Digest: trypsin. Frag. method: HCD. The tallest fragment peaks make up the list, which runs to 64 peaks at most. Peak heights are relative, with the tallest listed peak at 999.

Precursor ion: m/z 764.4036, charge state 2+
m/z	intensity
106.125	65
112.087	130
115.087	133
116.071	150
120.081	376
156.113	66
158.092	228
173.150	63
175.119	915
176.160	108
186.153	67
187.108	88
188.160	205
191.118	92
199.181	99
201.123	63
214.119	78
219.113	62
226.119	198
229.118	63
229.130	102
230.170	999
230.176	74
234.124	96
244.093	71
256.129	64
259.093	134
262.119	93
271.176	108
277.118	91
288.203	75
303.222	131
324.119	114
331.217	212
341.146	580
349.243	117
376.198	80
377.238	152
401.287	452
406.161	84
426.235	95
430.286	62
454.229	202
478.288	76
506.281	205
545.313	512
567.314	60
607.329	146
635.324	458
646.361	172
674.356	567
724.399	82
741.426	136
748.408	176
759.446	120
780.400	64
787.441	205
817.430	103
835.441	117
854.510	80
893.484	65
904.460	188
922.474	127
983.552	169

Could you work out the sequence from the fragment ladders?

The precursor sits at m/z 764.4036 with charge 2+, so the neutral mass is 1526.793 Da.

y ions in order from the C-terminus, measured from water plus a proton (19.018):
y1 175.119: +156.101 = R
y? 780.400: +605.281 = a gap, not read here
y? 893.484: +113.084 = L/I
Going from the last y ion to the whole peptide (MH+): 634.32 = a gap, not read here

Reading the b ions from the N-terminus, with a proton (1.007) as the start:
b1 377.238: +376.231 = F with the terminal +229.16
b2 506.281: +129.043 = E
b3 635.324: +129.043 = E
b4 748.408: +113.084 = L/I
b5 835.441: +87.033 = S
b6 922.474: +87.033 = S

From b 922.474, y 175.119 and the neutral mass: 431.21 = a gap, not read here

What the steps support is [TMT6plex]-FEELSS<gap 431.21>R; they leave the rest open. I and L are not distinguished.

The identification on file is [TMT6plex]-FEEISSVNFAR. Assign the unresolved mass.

VNFA accounts for the 431.21 gap (calc. 431.217).
Whole peptide: calculated 1526.793 Da, measured 1526.793.

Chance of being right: 99%
Ion assignments:
* 175.119 = y1 +R
* 780.400 = y7
* 893.484 = y8 +I
* 377.238 = b1 +[TMT6plex]-F
* 506.281 = b2 +E
* 635.324 = b3 +E
* 748.408 = b4 +I
* 835.441 = b5 +S
* 922.474 = b6 +S
* 158.092 = y1-NH3
* 229.130 = y2-NH3
* 376.198 = y3-NH3
* 817.430 = b5-H2O
* 904.460 = b6-H2O
* 349.243 = a1
* 478.288 = a2
* 607.329 = a3
* 112.087 = imm R-NH3
* 120.081 = imm F
* 230.170 = cleaved tag